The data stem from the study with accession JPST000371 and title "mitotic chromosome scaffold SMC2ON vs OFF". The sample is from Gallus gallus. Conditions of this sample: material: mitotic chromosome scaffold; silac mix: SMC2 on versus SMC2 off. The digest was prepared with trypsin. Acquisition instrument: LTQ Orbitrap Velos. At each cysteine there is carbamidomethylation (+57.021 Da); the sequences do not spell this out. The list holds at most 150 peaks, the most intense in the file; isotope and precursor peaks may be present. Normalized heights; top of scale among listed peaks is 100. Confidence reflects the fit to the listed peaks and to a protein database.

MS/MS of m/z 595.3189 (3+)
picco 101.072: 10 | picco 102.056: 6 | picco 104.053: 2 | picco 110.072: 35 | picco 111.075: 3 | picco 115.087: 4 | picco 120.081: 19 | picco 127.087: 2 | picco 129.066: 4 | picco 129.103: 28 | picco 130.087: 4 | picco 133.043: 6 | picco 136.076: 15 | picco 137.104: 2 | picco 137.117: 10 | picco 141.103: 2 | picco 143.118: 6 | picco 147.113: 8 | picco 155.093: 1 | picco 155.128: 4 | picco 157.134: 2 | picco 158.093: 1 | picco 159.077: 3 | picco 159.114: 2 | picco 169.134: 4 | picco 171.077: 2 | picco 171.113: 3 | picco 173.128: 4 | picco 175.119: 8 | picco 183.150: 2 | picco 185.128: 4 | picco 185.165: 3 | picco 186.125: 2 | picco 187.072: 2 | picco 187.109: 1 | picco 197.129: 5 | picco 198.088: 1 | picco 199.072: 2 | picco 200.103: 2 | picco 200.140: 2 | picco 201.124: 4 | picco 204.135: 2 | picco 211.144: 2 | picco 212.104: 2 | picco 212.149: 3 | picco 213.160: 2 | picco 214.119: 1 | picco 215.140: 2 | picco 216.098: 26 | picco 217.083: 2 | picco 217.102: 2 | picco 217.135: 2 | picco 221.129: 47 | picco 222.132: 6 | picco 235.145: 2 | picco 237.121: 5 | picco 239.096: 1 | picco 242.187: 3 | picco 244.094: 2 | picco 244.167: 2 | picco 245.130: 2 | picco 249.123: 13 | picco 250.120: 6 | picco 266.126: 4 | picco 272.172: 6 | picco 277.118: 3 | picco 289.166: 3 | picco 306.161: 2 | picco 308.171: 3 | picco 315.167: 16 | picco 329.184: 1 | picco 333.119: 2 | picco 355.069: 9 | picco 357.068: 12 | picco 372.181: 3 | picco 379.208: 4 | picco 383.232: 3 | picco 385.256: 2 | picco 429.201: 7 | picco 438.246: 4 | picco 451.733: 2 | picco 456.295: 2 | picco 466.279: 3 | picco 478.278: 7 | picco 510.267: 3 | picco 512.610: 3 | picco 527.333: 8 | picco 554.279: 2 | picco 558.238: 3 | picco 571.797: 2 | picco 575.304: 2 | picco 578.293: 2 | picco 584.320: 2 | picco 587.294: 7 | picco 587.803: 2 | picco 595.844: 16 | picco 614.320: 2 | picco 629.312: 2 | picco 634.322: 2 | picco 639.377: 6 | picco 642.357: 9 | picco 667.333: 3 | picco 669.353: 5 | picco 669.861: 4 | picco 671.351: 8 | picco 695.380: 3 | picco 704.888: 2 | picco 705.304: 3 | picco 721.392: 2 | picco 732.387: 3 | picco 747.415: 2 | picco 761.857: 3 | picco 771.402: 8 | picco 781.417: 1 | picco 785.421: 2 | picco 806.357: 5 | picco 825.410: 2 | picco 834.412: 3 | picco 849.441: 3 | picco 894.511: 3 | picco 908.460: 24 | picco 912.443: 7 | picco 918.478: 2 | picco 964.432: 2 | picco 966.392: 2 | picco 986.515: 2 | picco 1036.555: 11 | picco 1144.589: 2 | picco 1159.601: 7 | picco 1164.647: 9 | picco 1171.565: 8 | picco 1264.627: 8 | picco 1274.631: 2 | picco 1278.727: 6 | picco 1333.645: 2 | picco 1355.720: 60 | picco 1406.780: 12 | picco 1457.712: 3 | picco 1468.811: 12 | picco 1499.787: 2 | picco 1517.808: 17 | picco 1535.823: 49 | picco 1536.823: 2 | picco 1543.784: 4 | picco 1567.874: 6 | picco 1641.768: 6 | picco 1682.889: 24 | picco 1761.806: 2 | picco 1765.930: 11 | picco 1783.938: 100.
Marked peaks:
y1 +R 175.12
y2 +P 272.17
y3 +I 385.26
y4 +A 456.30
y5 +A 527.33
y6 +D 642.36
y7 +E 771.40
y8 +H 908.46
y9 +K 1036.56
y10 +K 1164.65
y11++ +L 639.38
y12 +E 1406.78
y13 +E 1535.82
y13+++ 512.61
y14 +F 1682.89
b2 +TF 249.12
b9++ 571.80
b10++ +D 629.31
y1-NH3 158.09
y9-NH3++ 510.27
y12-NH3++ 695.38
y13-H2O 1517.81
a2 221.13
precursor 1783.94
E immonium 102.06
H immonium 110.07
F immonium 120.08
H immonium 13C 111.08
a2 13C 222.13
y13 13C 1536.82
Rank 1: TFEELKKHEDAAIPR
Certainty: confident, 99%
PTMs: none
Calculated mass: 1782.9264 Da
Mass error: +4.7 ppm
Matched intensity: 44%
Bonds covered: 14 of 14
Protein: Cell division cycle 5 like (CDC5L, A0A8V0XY25)
Protein positions: 1359-1373